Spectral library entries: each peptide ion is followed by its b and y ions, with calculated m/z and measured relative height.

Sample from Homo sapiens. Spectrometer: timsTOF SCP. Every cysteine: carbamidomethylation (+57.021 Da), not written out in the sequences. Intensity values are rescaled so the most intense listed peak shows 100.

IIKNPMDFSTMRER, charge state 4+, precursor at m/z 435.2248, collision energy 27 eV
304.162 57 y2
463.729 100 y7++
469.313 17 b4
521.243 57 y8++
586.763 30 y9++
635.289 52 y10++
692.311 83 y11++

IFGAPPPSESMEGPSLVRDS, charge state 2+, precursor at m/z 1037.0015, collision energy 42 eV
261.160 56 b2
318.181 100 b3
377.178 45 y3
476.246 84 y4
486.271 53 b5
583.324 63 b6
589.330 45 y5
680.377 46 b7
767.409 40 b8
773.415 48 y7
830.437 31 y8
896.451 43 b9
1306.594 22 y12

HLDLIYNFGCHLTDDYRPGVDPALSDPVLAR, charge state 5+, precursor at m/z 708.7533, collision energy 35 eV
458.309 13 y4
555.361 100 y5
592.345 99 b5
670.388 83 y6
757.420 43 y7
1038.594 77 y10
1144.531 51 b19++

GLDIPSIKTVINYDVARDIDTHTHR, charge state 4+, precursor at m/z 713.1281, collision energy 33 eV
286.140 100 b3
312.178 29 y2
326.170 65 y5++
399.224 14 b4
412.747 33 b8++
413.226 53 y3
440.225 57 y7++
463.271 58 b9++
496.277 40 b5
611.308 52 y10++
651.332 51 y5
660.842 40 y11++
718.355 22 y12++
766.359 20 y6
799.887 44 y13++
850.467 46 b16++
856.909 37 y14++
879.443 43 y7
913.451 15 y15++
1013.509 32 y17++
1077.556 41 y18++
1100.086 35 b20++

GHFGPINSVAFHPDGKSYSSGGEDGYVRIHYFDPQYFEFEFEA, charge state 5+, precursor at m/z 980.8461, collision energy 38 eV
195.088 49 b2
219.098 83 y2
342.156 71 b3
366.166 60 y3
399.178 52 b4
405.698 67 b8++
490.751 64 b10++
495.209 40 y4
609.314 37 b6
632.815 71 b12++
642.277 68 y5
723.357 38 b7
738.855 40 b14++
771.320 53 y6
810.389 83 b8
874.929 55 b17++
918.388 25 y7
956.460 59 b18++
980.495 48 b10
999.977 100 b19++
1127.563 23 b11
1306.563 35 y10

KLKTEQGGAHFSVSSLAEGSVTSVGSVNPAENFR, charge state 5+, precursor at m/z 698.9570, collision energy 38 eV
322.187 56 y2
370.281 7 b3
424.206 43 y7++
471.329 21 b4
525.788 29 b10++
565.273 57 y4
599.322 19 b11++
636.310 26 y5
642.838 25 b12++
692.373 45 b13++
728.430 9 b6
733.363 47 y6
735.889 100 b14++
779.405 42 b15++
782.392 47 y15++
835.947 21 b16++
847.406 29 y7
913.510 36 b9
935.987 38 b18++
946.474 48 y8
964.497 14 b19++
1033.506 14 y9
1050.569 33 b10

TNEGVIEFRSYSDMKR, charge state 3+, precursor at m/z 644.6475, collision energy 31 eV
216.098 9 b2
303.214 12 y2
345.140 15 b3
400.192 17 y6++
402.162 21 b4
434.254 2 y3
443.708 17 y7++
501.230 30 b5
521.759 28 y8++
549.281 12 y4
567.283 7 b10++
595.293 53 y9++
614.314 8 b6
636.313 8 y5
659.814 50 y10++
716.356 100 y11++
765.890 28 y12++
794.401 43 y13++
799.377 12 y6
858.922 29 y14++
886.409 18 y7
915.944 11 y15++

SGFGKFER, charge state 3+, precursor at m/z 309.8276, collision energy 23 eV
290.166 49 y4++
304.162 100 y2
451.230 62 y3
579.325 40 y4
636.346 89 y5

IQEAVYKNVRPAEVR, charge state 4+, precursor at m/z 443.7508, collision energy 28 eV
274.187 53 y2
286.164 34 y5++
371.193 39 b3
403.230 39 y3
413.748 72 y7++
470.770 100 y8++
523.287 28 b9++
534.817 57 y9++
541.298 32 b5
571.320 43 y5
616.349 69 y10++
665.883 41 y11++
685.383 27 b12++
701.402 37 y12++

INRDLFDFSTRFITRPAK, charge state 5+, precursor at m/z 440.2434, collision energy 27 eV
315.203 26 y3
499.262 27 b4
511.259 77 b8++
572.352 48 y5
588.846 51 y10++
612.346 100 b5
662.380 100 y11++
685.436 47 y6

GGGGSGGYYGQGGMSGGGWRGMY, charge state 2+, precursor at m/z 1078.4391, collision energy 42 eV
373.147 19 b6
430.168 37 b7
526.244 40 y4
593.231 73 b8
712.324 100 y5
756.295 27 b9
769.345 57 y6
813.316 47 b10
826.366 51 y7
883.388 48 y8
941.375 42 b11
970.420 33 y9
998.396 39 b12
1055.418 20 b13
1101.460 8 y10
1158.482 10 y11
1215.503 18 y12
1273.490 35 b15
1400.583 39 y14
1563.647 42 y15